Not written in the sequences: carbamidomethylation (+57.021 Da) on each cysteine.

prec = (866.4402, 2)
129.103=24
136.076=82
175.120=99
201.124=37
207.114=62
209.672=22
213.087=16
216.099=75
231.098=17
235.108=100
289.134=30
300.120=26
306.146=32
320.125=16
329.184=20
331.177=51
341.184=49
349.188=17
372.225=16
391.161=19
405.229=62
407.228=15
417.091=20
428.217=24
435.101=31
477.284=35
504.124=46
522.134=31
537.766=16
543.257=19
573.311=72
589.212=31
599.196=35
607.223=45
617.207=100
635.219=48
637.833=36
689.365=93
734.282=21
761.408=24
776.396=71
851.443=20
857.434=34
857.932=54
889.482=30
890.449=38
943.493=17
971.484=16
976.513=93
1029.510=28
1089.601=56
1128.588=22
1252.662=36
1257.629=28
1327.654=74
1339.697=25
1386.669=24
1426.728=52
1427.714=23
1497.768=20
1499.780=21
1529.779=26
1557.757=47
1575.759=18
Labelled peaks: y1 +R (175.120); y3 +VM (405.229); y6 +QVE (761.408); y7 +E (890.449); y9^2+ +VR (573.311); y10^2+ +E (637.833); b2 +SQ (216.099); b3 +L (329.184); b8 (971.484); b11 +QVE (1327.654); b12 +V (1426.728); b13 +M (1557.757); y2-NH3 (289.134); y8-NH3 (1029.510); y9-NH3 (1128.588); y10-NH3 (1257.629); y11-NH3 (1386.669); a8 (943.493); a13 (1529.779); p-H2O^2+ (857.434); p-NH3^2+ (857.932)
Best match: SQLEEVREQVEVMR (prob. 0.99)
Mods: none
Molecular formula: C71H122N22O26S
Share of listed intensity explained: 35%
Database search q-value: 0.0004
Precursor neutral mass: 1730.866 Da

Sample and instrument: Species: Ursus arctos arctos. Experimental condition: material: blood plasma (EDTA); extract: 50K MWCO filter permeate. Protein digestion was performed with trypsin. Instrument: Q Exactive HF (fragmentation by HCD).